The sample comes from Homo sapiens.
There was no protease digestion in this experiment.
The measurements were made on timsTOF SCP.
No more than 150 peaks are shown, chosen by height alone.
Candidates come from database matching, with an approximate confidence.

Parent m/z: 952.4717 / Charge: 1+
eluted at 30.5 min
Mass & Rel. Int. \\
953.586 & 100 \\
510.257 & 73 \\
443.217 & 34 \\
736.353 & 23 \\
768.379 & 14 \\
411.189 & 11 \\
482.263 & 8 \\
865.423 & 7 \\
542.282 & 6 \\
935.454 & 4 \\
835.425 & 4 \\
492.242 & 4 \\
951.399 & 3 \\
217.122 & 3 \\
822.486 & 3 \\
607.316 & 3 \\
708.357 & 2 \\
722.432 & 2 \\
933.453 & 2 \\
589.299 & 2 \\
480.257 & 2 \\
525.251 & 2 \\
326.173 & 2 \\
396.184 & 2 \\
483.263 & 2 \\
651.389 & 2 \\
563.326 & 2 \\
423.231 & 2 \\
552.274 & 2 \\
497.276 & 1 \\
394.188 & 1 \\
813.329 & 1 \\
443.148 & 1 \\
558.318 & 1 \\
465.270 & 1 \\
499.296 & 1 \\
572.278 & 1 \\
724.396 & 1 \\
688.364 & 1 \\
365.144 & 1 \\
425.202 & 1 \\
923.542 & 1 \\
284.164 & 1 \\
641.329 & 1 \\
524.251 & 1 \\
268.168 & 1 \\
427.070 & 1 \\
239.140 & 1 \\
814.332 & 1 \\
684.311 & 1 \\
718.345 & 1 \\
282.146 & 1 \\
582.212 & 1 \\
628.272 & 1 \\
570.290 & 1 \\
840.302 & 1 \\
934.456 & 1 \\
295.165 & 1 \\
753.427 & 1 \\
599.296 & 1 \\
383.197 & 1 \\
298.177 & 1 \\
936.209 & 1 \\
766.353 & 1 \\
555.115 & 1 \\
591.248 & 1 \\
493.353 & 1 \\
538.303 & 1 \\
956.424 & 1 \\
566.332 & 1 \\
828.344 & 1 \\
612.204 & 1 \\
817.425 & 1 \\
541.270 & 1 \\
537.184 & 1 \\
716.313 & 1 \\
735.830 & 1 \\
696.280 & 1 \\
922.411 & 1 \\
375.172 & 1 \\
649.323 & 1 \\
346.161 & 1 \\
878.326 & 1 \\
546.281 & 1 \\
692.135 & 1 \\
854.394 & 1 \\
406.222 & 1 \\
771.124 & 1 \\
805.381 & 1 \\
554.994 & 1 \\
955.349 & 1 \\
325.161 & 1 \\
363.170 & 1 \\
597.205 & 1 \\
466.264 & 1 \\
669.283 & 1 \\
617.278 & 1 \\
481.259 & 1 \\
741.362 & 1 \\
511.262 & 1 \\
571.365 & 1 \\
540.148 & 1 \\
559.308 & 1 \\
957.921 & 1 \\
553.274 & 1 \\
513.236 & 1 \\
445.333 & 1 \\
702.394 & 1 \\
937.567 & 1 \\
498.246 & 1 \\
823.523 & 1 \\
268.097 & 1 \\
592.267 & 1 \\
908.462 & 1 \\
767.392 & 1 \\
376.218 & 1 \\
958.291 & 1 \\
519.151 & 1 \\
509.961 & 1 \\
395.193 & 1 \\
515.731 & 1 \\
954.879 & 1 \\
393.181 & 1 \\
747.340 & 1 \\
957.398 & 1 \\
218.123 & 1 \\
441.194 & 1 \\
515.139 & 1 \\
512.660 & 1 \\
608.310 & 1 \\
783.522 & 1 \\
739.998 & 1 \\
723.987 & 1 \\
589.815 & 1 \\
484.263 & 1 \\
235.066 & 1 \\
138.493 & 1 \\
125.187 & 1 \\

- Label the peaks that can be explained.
  217.122 y2, 218.123 y2 M+1, 282.146 b3, 326.173 int. PEV, 346.161 y3, 383.197 a4, 393.181 b4-18, 411.189 b4, 423.231 int. PPEV, 425.202 y4-18, 443.217 y4, 482.263 a5, 483.263 a5 M+1, 484.263 a5 M+2, 492.242 b5-18, 510.257 b5, 511.262 b5 M+1, 542.282 y5, 552.274 int. PEVPE, 553.274 int. PEVPE M+1, 589.299 b6-18, 607.316 b6, 608.310 b6 M+1, 649.323 int. PPEVPE, 708.357 a7, 718.345 b7-18, 736.353 b7, 768.379 y7, 865.423 y8

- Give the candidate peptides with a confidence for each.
  SPPEVPEPT - 99%

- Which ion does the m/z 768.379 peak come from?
  The annotation at m/z 768.379 is y7, which stands for the last 7 residues (PEVPEPT), charge 1+.

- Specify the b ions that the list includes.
  b3, b4, b5, b6 and b7.